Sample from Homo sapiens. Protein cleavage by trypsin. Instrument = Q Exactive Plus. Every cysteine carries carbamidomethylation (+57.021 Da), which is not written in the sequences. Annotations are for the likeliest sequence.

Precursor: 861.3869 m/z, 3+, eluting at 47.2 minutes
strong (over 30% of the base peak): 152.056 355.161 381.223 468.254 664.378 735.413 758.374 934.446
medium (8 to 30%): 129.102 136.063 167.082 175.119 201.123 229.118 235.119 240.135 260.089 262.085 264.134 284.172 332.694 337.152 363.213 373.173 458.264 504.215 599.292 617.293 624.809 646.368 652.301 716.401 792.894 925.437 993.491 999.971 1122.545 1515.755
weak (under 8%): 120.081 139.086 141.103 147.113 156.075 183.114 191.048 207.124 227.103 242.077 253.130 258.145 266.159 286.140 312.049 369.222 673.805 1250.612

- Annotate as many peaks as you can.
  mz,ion
147.113,y(1)
284.172,y(2)
381.223,y(3)
468.254,y(4)
664.378,y(6)
332.694,y(6)^2
735.413,y(7)
993.491,y(9)
1122.545,y(10)
1250.612,y(11)
1515.755,y(14)
758.374,y(14)^2
229.118,b(2)
286.140,b(3)
373.173,b(4)
617.293,b(6)
129.102,y(1)-H2O
266.159,y(2)-H2O
363.213,y(3)-H2O
646.368,y(6)-H2O
792.894,y(15)-H3PO4^2
934.446,y(18)-H3PO4^2
999.971,y(19)-H3PO4^2
355.161,b(4)-H2O
599.292,b(6)-H2O
201.123,a(2)
258.145,a(3)
207.124,PH-CO internal
227.103,PE internal
235.119,PH internal
242.077,DGS-H2O internal
260.089,DGS internal

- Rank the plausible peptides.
  #1 LDGSLMGPES[Phospho]PPAQEEEAPVSPHK (prob. 0.99)